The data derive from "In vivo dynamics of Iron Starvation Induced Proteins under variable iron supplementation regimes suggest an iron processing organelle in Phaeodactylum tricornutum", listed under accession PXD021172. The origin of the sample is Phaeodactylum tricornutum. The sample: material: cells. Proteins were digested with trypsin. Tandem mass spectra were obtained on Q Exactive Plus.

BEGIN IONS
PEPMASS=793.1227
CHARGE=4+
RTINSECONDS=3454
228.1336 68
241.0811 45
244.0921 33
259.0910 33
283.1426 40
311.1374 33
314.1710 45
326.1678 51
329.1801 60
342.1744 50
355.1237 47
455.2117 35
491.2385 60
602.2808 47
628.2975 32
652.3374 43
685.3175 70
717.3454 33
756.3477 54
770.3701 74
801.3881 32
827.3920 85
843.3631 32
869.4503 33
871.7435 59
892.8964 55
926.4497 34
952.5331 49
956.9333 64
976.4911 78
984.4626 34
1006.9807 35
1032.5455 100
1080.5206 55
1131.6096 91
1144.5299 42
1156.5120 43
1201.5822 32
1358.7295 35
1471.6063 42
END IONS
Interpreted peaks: y4 = 491.2385, y5 +H[Carbamidomethyl] = 685.3175, y6 +A = 756.3477, y7 +A = 827.3920, y8 +V = 926.4497, y10 +DD = 1156.5120, y13 +DEA = 1471.6063, y15²⁺ +DV = 843.3631, y16²⁺ +V = 892.8964, y17²⁺ +K = 956.9333, y20²⁺ +EFV = 1144.5299, y23³⁺ +PDI = 871.7435, b3 +LAE = 314.1710, internal-PDI = 326.1678, internal-PDIE = 455.2117, internal-PDIEF = 602.2808
Assignment: LAEENPDIEFVKVDVDEADDVAAH[Carbamidomethyl]C[Carbamidomethyl]GVR
How sure: outside chance
Runners-up: LAEENPDIEFVKVDVDEAD[Carbamidomethyl]DVAAHC[Carbamidomethyl]GVR, outside chance
Observed mass: 3168.462 Da